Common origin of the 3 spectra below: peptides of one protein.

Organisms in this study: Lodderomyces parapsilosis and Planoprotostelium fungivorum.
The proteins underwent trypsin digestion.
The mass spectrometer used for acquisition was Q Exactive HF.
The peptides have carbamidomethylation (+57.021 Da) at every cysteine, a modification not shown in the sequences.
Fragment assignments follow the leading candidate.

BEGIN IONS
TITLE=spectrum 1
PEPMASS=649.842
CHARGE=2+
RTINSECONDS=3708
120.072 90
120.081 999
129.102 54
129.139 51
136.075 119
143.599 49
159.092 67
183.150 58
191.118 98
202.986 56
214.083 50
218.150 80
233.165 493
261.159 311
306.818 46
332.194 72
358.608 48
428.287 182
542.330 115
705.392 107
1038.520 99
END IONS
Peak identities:
m/z 218.150: y2
m/z 428.287: y4
m/z 542.330: y6
m/z 705.392: y7
m/z 1038.520: y10
m/z 261.159: b2
m/z 332.194: b3
m/z 129.102: y1-H2O
m/z 233.165: a2
m/z 120.081: Imm-F
m/z 136.075: Imm-Y
Sequence: FLAFDYGGPLAK, 0.99

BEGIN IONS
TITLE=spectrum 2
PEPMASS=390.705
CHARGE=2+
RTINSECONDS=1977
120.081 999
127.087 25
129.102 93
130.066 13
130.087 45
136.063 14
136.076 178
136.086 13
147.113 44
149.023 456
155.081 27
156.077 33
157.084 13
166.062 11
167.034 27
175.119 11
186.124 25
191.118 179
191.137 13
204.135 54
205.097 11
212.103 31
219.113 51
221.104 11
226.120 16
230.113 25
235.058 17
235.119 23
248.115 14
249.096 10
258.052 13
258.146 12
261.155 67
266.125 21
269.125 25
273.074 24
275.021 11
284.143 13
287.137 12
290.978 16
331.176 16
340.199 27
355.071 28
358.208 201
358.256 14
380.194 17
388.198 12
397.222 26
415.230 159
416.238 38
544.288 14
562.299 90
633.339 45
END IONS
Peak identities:
m/z 147.113: y1
m/z 204.135: y2
m/z 261.155: y3
m/z 358.208: y4
m/z 415.230: y5
m/z 562.299: y6
m/z 633.339: y7
m/z 219.113: b2
m/z 129.102: y1-H2O
m/z 130.087: y1-NH3
m/z 186.124: y2-H2O
m/z 340.199: y4-H2O
m/z 191.118: a2
m/z 127.087: int. GP-CO
m/z 155.081: int. GP
m/z 205.097: int. FG
m/z 212.103: int. GPG
m/z 269.125: int. GPGG
m/z 120.081: Imm-F
Sequence: FAFGPGGK, 0.99

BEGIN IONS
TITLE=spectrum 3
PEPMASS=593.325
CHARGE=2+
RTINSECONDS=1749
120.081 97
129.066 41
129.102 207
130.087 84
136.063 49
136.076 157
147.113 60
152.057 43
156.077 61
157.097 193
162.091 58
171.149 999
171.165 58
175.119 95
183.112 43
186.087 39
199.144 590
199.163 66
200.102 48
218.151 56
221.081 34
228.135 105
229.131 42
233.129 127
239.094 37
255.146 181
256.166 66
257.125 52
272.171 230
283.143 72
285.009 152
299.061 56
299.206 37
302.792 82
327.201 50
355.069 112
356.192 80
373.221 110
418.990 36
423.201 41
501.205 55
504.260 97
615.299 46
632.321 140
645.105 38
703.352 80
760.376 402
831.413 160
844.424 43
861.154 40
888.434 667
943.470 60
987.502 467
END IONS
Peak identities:
m/z 175.119: y1
m/z 272.171: y2
m/z 373.221: y3
m/z 504.260: y4
m/z 632.321: y5
m/z 703.352: y6
m/z 760.376: y7
m/z 831.413: y8
m/z 888.434: y9
m/z 987.502: y10
m/z 199.144: b2
m/z 255.146: y2-NH3
m/z 356.192: y3-NH3
m/z 171.149: a2
m/z 129.066: int. GA
m/z 129.102: int. VG-CO
m/z 157.097: int. VG
m/z 186.087: int. GAG
m/z 200.102: int. AQ
m/z 228.135: int. VGA
m/z 256.166: int. VVG
m/z 257.125: int. GAQ
m/z 327.201: int. VVGA
Sequence: VVVGAGAQMTPR, 0.99

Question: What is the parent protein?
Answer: Glucose-methanol-choline oxidoreductase N-terminal domain-containing protein (PROFUN_10592, A0A2P6ND13, Planoprotostelium fungivorum).

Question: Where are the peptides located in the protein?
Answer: FLAFDYGGPLAK (47-58), VVVGAGAQMTPR (279-290), FAFGPGGK (471-478).

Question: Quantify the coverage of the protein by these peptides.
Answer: The sequence coverage is 32 of 953 residues, equal to 3%.